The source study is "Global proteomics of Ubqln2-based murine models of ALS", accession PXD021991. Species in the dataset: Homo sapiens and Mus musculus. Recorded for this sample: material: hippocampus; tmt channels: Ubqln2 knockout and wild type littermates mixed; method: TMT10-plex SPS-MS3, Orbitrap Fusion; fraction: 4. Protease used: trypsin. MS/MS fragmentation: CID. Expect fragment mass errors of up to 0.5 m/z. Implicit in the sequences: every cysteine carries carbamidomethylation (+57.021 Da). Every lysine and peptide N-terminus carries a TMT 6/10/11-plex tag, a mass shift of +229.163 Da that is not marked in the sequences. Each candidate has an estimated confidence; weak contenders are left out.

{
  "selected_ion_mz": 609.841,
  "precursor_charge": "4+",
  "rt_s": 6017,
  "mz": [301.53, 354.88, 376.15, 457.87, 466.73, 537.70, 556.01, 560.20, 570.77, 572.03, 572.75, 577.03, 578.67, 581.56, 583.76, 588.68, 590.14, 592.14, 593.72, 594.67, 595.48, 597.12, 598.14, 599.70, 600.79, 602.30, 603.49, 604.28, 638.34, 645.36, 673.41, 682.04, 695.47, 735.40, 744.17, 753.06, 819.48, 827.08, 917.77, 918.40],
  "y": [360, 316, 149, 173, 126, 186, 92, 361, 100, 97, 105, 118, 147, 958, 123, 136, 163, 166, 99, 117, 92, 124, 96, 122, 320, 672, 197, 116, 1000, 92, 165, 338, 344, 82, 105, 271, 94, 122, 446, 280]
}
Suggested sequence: NLTSSSLN(deam)DISDKPEK (probable, 90%)
Molecular formula: C96[13C]12H181N22[15N]3O37 | Calculated mass: 2435.3364 Da | Neutral mass: 2435.335 Da
Ion assignments:
ion	m/z
b10^2	638.34
y6^2 or b9^2	581.56
y3	602.30
b13^2	917.77
y8^2	695.47
b11^2	682.04
y9^2	753.06
y3+i	603.49
y1	376.15
b6	819.48
b4	645.36